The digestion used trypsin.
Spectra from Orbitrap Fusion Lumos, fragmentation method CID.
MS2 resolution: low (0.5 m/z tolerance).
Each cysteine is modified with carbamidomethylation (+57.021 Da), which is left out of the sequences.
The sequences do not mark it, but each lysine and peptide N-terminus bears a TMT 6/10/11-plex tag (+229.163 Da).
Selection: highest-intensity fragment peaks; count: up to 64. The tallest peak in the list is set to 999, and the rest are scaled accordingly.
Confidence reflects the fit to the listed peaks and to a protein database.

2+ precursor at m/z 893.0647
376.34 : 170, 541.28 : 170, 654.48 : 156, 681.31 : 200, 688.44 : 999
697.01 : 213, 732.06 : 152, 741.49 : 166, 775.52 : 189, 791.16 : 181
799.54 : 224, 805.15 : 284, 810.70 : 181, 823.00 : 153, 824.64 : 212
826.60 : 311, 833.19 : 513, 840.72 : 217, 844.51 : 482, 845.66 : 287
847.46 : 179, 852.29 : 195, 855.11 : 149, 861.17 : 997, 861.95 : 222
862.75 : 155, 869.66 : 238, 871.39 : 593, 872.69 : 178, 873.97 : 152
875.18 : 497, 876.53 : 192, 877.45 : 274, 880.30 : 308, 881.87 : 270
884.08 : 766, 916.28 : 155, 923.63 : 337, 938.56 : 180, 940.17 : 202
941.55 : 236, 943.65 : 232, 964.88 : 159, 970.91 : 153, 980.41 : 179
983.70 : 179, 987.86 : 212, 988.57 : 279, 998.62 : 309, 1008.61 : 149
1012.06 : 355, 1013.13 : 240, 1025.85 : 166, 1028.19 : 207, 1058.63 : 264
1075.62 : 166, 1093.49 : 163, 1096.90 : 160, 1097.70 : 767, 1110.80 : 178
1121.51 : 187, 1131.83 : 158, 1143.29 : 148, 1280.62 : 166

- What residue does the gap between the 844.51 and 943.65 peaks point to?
  The residue matching the gap of 99.14 is valine (V), residue mass 99.07.

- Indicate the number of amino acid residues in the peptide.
  Peptide length = 14 residues.

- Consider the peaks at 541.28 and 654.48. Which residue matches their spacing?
  Observed difference: 113.20. Matching residue: leucine or isoleucine (L/I). Residue mass: 113.08.

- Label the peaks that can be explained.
    376.34 y1 +K
  688.44 y5
  844.51 y7 +GV
  943.65 y8 +V
  541.28 b3 +LVV
  654.48 b4 +L
  741.49 b5 +S
  941.55 b7 +TV
  998.62 b8 +G
  1097.70 b9 +V
  824.64 b6-H2O
  923.63 b7-H2O
  884.08 precursor-H2O++
  845.66 y7 isotope

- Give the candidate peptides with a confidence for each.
  LVVLSTVGVPGTGK
Chance of being right: 0.99